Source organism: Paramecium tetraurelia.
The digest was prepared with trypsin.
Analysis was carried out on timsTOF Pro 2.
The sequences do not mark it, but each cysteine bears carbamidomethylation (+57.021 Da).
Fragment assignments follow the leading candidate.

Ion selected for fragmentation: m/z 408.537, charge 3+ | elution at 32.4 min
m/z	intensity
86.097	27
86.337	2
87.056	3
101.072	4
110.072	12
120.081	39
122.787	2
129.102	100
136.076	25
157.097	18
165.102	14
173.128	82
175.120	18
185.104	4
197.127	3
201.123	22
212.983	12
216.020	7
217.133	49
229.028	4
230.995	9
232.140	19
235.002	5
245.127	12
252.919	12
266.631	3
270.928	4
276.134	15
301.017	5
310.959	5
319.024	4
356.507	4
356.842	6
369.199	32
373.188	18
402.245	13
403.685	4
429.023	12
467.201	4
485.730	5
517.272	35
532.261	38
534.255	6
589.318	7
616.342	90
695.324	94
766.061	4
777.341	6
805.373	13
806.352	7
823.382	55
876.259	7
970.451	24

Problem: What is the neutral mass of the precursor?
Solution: The calculation (m/z − 1.00728) × 3 returns 1222.589 Da.

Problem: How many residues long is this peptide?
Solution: Residues: 10.

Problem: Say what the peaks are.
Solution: y1 +R at 175.12, y2 +G at 232.14, y3 +H at 369.20, y3++ at 185.10, y4 +Y at 532.26, y4++ at 266.63, y5 +Y at 695.32, y6 +Q at 823.38, y7 +F at 970.45, y7++ at 485.73, y8++ +P at 534.26, y8+++ at 356.51, b2 +GV at 157.10, y6-NH3 at 806.35, y6-NH3++ at 403.69, a2 at 129.10, internal VP at 197.13, internal PF-CO at 217.13, internal PF at 245.13, internal FQ at 276.13, internal PFQ at 373.19, imm Q at 101.07, imm H at 110.07, imm F at 120.08, imm Y at 136.08

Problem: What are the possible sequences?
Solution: GVPFQYYHGR
P(correct): 0.99